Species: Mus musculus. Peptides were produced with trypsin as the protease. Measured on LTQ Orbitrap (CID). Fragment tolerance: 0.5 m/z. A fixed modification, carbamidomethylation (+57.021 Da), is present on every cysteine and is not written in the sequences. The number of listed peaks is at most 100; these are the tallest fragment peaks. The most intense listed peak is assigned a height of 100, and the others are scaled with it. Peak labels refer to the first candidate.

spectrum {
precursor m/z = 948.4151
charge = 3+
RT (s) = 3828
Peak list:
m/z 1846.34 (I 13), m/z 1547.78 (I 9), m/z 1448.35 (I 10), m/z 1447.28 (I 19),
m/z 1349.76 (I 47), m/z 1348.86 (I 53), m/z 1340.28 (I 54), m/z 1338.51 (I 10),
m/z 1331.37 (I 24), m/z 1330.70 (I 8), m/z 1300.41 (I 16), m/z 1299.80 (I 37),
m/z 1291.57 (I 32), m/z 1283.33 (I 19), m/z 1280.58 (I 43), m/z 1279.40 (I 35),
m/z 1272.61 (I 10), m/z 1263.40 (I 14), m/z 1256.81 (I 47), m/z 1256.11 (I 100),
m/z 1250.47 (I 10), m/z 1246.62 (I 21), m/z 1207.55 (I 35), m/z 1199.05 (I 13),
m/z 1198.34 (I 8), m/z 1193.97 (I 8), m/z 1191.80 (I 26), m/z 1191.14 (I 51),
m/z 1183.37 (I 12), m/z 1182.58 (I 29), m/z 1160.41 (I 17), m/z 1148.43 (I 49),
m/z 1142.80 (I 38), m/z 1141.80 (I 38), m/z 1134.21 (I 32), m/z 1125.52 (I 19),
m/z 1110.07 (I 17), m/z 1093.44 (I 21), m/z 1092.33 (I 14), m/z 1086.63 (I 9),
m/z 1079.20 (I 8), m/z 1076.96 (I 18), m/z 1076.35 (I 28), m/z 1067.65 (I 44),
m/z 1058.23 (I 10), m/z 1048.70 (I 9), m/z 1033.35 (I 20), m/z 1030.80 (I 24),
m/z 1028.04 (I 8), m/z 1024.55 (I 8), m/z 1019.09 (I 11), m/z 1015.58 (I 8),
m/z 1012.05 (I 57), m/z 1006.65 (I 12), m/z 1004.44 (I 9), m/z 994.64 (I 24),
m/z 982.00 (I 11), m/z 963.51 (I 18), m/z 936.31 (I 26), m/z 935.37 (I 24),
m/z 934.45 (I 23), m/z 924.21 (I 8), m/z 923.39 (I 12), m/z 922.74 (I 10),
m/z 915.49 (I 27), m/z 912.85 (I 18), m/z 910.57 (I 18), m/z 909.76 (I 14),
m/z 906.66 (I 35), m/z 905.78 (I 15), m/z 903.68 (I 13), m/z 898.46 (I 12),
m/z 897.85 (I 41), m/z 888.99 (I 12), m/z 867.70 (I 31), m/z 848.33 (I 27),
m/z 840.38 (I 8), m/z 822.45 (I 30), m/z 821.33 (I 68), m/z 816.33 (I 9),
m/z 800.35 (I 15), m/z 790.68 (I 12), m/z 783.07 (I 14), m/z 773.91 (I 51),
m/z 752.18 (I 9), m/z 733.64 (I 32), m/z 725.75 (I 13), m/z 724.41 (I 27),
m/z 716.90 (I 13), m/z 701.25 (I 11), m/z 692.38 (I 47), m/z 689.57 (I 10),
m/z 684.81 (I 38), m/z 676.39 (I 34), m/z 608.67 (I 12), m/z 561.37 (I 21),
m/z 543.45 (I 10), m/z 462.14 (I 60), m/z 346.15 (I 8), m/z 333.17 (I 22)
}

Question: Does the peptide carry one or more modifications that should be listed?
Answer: Yes; phosphorylation on S8.

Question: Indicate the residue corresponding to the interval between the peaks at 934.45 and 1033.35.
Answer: Gap 98.90: valine (V), residue mass 99.07.

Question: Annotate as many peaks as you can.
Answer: {"y3": 333.17, "y4": 462.14, "y5": 561.37, "y6": 692.38, "y7": 821.33, "y8": 934.45, "y9": 1033.35, "y10": 1148.43, "y11": 1279.40, "y15^2": 867.70, "b13^2": 783.07, "b14^2": 848.33, "b15^2": 905.78, "b17^2": 1012.05, "b18^2": 1076.35, "b19^2": 1141.80, "b21^2": 1256.11, "b22^2": 1299.80, "b23^2": 1348.86, "b9-H2O": 1092.33, "b12-H2O^2": 724.41, "b13-H2O^2": 773.91, "b16-H3PO4^2": 906.66, "b20-H3PO4^2": 1142.80, "b20-H2O^2": 1182.58, "b22-H3PO4^2": 1250.47, "b12^2 or b13-H3PO4^2": 733.64, "b19-H3PO4^2 or b9-NH3": 1093.44, "y7+i": 822.45}

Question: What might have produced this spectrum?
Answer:
- EGEKQQDS[+79.9663]QPEEVMDVLEMVESVK: 99%

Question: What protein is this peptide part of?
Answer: Pinin (Pnn, O35691), residues 373 to 396.

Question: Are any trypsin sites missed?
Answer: 1, after K4.